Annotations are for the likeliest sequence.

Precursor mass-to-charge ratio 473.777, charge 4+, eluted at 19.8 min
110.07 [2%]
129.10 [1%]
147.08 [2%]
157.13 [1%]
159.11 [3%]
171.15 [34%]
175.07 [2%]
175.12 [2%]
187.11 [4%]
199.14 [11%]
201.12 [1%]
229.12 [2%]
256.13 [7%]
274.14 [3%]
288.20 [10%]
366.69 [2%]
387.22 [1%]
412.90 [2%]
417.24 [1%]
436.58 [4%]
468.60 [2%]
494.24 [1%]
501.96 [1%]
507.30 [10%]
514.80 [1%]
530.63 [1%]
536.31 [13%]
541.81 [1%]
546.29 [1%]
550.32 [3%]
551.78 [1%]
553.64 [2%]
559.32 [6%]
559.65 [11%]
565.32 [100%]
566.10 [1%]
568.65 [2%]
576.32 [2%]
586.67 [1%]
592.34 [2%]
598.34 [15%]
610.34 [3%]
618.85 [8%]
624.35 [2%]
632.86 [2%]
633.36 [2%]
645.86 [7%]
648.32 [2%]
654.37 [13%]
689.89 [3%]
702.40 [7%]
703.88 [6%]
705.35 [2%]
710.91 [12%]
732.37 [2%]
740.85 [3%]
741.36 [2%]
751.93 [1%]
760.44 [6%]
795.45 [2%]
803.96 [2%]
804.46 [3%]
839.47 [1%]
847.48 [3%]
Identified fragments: y1+ +R = 175.12, y2+ +L = 288.20, y4+ +EE = 546.29, y8++ = 514.80, y9++ +A = 550.32, y10++ +H = 618.85, y10+++ = 412.90, y11++ +A = 654.37, y11+++ = 436.58, y12++ +L = 710.91, y13++ +V = 760.44, y13+++ = 507.30, y14++ +S = 803.96, y14+++ = 536.31, y15++ +S = 847.48, y15+++ = 565.32, y16+++ +V = 598.34, b2+ +VV = 199.14, y9-NH3++ = 541.81, y10-NH3++ = 610.34, y11-NH3++ = 645.86, y13-NH3++ = 751.93, y14-NH3++ = 795.45, a2+ = 171.15, int SS-CO = 147.08, int VS-CO = 159.11, int SS = 175.07, int VS = 187.11, int VSS-H2O = 256.13, int VSS = 274.14, int SSVL = 387.22, immonium H = 110.07
Match: VVSSVLAHAGLRREELR [very strong, 99%]
Mods: none
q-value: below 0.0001
Species: Akkermansia muciniphila
Neutral mass: 1891.079 Da
Residues the ladder does not order: G10-R13

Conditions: This sample is of Akkermansia muciniphila ATCC BAA-835 origin. Conditions of this sample: strain: MucT (ATCC BAA-835); material: cells; medium: basal medium; treatment: vehicle control; time: 12 h. Protease for the digest: trypsin. Instrument and fragmentation method: Orbitrap Exploris 480, HCD.